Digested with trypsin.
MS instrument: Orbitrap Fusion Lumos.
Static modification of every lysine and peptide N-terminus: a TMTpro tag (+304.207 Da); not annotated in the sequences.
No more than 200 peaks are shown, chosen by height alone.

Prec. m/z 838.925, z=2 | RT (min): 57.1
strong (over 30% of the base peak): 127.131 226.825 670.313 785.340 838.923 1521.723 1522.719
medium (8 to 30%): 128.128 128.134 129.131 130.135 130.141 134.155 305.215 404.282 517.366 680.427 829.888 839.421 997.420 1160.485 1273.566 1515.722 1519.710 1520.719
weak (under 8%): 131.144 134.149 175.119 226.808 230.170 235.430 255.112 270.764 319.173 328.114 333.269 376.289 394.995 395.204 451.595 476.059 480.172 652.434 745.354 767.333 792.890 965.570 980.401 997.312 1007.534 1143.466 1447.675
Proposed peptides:
#1 VLYPDDSTYSGR 99%
Modifications: only the fixed ones; Formula: C68[13C]7H114N16[15N]2O25; Monoisotopic mass: 1675.8378 Da; Explained intensity: 65%; Bond coverage: 7 of 11; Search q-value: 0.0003; Precursor neutral mass: 1675.835 Da; Order not fixed by the main ion series: P4-D5, S7-Y9, S10-G11
Fragment matches:
m/z 127.131: reporter ion
m/z 128.128: reporter ion
m/z 128.134: reporter ion
m/z 129.131: reporter ion
m/z 130.135: reporter ion
m/z 130.141: reporter ion
m/z 131.144: reporter ion
m/z 134.149: reporter ion
m/z 134.155: reporter ion
m/z 175.119: y1
m/z 305.215: intact tag
m/z 319.173: y3
m/z 328.114: int(PDD)
m/z 376.289: a1
m/z 404.282: b1
m/z 517.366: b2
m/z 652.434: a3
m/z 670.313: y6
m/z 680.427: b3
m/z 767.333: y7-H2O
m/z 785.340: y7
m/z 838.923: precursor++
m/z 839.421: precursor++ isotope
m/z 980.401: y9-NH3
m/z 997.420: y9
m/z 1007.534: b6
m/z 1143.466: y10-NH3
m/z 1160.485: y10
m/z 1273.566: y11